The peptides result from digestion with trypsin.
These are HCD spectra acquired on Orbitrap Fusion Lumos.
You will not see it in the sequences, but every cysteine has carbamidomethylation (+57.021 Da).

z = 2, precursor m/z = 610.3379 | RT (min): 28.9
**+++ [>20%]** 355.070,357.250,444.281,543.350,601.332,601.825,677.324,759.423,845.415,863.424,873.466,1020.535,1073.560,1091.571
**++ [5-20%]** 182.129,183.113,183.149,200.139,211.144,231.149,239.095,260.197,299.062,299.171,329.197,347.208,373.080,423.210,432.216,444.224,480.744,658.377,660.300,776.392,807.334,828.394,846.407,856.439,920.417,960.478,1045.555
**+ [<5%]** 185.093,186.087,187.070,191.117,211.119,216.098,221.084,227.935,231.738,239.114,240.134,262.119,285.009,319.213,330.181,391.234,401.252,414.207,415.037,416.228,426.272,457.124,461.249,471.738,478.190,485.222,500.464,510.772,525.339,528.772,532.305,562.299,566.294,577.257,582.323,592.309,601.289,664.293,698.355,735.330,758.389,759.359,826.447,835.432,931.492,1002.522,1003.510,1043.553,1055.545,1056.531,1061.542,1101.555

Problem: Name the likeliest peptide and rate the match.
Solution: KAFNTDVSPIK - firm

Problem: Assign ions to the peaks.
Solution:
260.197  y(2)+
357.250  y(3)+
444.281  y(4)+
543.350  y(5)+
658.377  y(6)+
759.423  y(7)+
873.466  y(8)+
1020.535  y(9)+
510.772  y(9)++
1091.571  y(10)+
200.139  b(2)+
347.208  b(3)+
461.249  b(4)+
562.299  b(5)+
677.324  b(6)+
776.392  b(7)+
863.424  b(8)+
432.216  b(8)++
960.478  b(9)+
480.744  b(9)++
1073.560  b(10)+
426.272  y(4)-H2O+
525.339  y(5)-H2O+
856.439  y(8)-NH3+
1002.522  y(9)-H2O+
1003.510  y(9)-NH3+
182.129  b(2)-H2O+
183.113  b(2)-NH3+
329.197  b(3)-H2O+
330.181  b(3)-NH3+
444.224  b(4)-NH3+
660.300  b(6)-NH3+
758.389  b(7)-H2O+
759.359  b(7)-NH3+
845.415  b(8)-H2O+
846.407  b(8)-NH3+
423.210  b(8)-H2O++
471.738  b(9)-H2O++
1055.545  b(10)-H2O+
1056.531  b(10)-NH3+
528.772  b(10)-NH3++
319.213  a(3)+
835.432  a(8)+
601.332  precursor-H2O++
601.825  precursor-NH3++
183.149  int PI-CO
185.093  int SP
211.144  int PI
216.098  int NT
262.119  int FN
478.190  int FNTD

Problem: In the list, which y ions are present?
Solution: y2, y3, y4, y5, y6, y7, y8, y9 and y10.